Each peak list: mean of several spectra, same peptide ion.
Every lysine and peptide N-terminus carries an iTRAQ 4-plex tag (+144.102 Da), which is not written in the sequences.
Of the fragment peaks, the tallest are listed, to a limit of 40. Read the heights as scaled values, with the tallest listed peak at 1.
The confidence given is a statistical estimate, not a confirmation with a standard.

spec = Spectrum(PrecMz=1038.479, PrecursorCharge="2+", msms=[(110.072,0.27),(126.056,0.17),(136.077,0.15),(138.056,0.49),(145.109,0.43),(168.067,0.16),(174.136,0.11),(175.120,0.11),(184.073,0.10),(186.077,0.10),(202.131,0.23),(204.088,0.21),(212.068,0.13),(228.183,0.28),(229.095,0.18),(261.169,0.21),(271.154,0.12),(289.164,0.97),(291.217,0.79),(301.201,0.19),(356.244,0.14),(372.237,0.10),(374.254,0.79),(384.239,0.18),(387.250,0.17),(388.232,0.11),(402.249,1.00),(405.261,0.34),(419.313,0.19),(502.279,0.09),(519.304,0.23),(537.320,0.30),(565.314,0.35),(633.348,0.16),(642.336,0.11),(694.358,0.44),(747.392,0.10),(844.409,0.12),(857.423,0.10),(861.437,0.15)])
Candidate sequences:
* GSIYEYENDNNNNNK (0.99)
PTMs: only the fixed ones
Backbone bonds with an ion: 12 of 14
Fragment matches: 136.077 -> imm Y; 145.109 -> tag ion; 174.136 -> a1; 202.131 -> b1; 229.095 -> int(NN); 261.169 -> a2; 271.154 -> b2-H2O; 289.164 -> b2; 291.217 -> y1; 374.254 -> a3; 384.239 -> b3-H2O; 387.250 -> y2-H2O; 388.232 -> y2-NH3; 402.249 -> b3; 405.261 -> y2; 502.279 -> y3-NH3; 519.304 -> y3; 537.320 -> a4; 565.314 -> b4; 633.348 -> y4; 694.358 -> b5; 747.392 -> y5; 844.409 -> y6-NH3; 857.423 -> b6; 861.437 -> y6

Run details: organism=Plasmodium falciparum. Which fragmentation method? HCD.